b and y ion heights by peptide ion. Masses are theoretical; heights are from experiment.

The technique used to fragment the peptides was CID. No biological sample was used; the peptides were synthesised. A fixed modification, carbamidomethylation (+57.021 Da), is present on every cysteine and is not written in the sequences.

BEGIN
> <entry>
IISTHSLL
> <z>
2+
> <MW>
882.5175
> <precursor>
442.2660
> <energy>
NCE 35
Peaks
132.102 (int. 4) y1+
227.175 (int. 28) b2+
314.207 (int. 2) b3+
320.177 (int. 1) b6++
376.719 (int. 8) b7++
385.724 (int. 9) y7++
469.277 (int. 1) y4+
552.314 (int. 2) b5+
570.325 (int. 2) y5+
639.346 (int. 7) b6+
657.357 (int. 100) y6+
752.430 (int. 25) b7+
770.441 (int. 5) y7+
END

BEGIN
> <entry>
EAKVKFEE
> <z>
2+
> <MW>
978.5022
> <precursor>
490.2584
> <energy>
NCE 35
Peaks
390.219 (int. 20) y6++
416.732 (int. 20) b7++
425.737 (int. 100) y7++
552.266 (int. 40) y4+
651.335 (int. 40) y5+
END

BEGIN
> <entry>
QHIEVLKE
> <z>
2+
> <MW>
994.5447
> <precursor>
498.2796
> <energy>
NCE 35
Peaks
276.155 (int. 100) y2+
389.239 (int. 100) y3+
617.350 (int. 100) y5+
720.404 (int. 100) b6+
730.435 (int. 100) y6+
END

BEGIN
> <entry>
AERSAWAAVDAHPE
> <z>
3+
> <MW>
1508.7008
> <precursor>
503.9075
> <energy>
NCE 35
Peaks
148.060 (int. 1) y1+
201.087 (int. 4) b2+
227.108 (int. 2) y4++
245.113 (int. 6) y2+
258.132 (int. 2) b5++
334.156 (int. 33) y6++
351.172 (int. 15) b6++
357.188 (int. 6) b3+
369.674 (int. 29) y7++
382.172 (int. 6) y3+
386.690 (int. 56) b7++
405.193 (int. 20) y8++
422.209 (int. 96) b8++
444.220 (int. 1) b4+
453.209 (int. 27) y4+
471.743 (int. 63) b9++
515.257 (int. 6) b5+
529.257 (int. 24) b10++
564.775 (int. 5) b11++
568.236 (int. 100) y5+
577.267 (int. 2) y11++
633.305 (int. 14) b12++
655.318 (int. 2) y12++
667.305 (int. 80) y6+
681.831 (int. 13) b13++
701.337 (int. 20) b6+
719.839 (int. 1) y13++
738.342 (int. 42) y7+
772.374 (int. 30) b7+
809.379 (int. 8) y8+
843.411 (int. 32) b8+
END